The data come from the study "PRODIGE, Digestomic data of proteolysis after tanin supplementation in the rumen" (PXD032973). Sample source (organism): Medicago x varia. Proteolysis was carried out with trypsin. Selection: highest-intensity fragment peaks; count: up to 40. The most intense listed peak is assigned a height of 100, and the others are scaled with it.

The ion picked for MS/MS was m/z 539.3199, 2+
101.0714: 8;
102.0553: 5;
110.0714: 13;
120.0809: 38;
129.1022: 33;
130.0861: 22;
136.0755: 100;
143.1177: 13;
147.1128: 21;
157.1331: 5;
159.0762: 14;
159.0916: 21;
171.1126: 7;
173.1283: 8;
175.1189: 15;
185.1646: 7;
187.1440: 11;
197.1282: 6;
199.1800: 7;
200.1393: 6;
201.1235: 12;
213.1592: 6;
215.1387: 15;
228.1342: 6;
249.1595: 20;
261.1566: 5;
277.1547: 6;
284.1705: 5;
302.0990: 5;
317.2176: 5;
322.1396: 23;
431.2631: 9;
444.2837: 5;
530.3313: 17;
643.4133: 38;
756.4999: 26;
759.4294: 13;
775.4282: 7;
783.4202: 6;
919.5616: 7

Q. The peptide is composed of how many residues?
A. Peptide length = 10 residues.

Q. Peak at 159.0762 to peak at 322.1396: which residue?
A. It works out to 163.0634, which fits tyrosine (Y) (residue mass 163.0633).

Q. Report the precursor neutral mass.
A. The value is 1076.625 Da, the product of (m/z − 1.00728) and 2.

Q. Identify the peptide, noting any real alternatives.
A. TGYIIVNGIK 99%

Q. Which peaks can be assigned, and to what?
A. 147.1128: y_1+ +K, 317.2176: y_3+ +GI, 431.2631: y_4+ +N, 530.3313: y_5+ +V, 643.4133: y_6+ +I, 756.4999: y_7+ +I, 919.5616: y_8+ +Y, 159.0762: b_2+ +TG, 322.1396: b_3+ +Y, 129.1022: y_1-H2O+, 130.0861: y_1-NH3+, 143.1177: internal-GI-CO, 171.1126: internal-GI, 185.1646: internal-IV-CO, 213.1592: internal-IV, 249.1595: internal-YI-CO, 277.1547: internal-YI, 136.0755: immonium Y

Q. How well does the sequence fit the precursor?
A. A theoretical m/z of 539.3188 puts the error at +2.1 ppm.

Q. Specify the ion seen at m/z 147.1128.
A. The peak at m/z 147.1128 belongs to y_1+, i.e. the last residue (K), charge 1+.